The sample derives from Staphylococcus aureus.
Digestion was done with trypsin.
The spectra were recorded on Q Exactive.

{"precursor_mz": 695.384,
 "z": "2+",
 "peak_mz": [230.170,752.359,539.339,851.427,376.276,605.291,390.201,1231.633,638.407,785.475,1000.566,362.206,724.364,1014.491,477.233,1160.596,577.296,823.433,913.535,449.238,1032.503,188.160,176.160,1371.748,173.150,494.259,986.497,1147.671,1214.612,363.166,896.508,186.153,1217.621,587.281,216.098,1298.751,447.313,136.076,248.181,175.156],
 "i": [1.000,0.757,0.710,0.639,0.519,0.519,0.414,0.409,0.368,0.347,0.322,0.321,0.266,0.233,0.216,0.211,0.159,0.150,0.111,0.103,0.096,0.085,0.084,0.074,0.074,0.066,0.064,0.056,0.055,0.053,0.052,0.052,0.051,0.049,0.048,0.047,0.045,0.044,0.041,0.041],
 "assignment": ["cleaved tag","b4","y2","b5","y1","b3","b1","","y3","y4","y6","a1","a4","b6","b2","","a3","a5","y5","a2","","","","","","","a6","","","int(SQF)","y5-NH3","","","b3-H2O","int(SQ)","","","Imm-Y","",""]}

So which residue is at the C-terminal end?
The residue is lysine (K).

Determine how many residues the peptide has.
A total of 7 residues.

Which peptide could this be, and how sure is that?
[+229.1629]-C[+57.0215]SQFVYK[+229.1629] (0.99)

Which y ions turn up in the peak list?
y1, y2, y3, y4, y5 and y6.

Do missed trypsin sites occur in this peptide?
No site was missed.

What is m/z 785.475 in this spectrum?
That peak, m/z 785.475, is y4: the last 4 residues (FVYK), charge 1+.

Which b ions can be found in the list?
b1, b2, b3, b4, b5 and b6.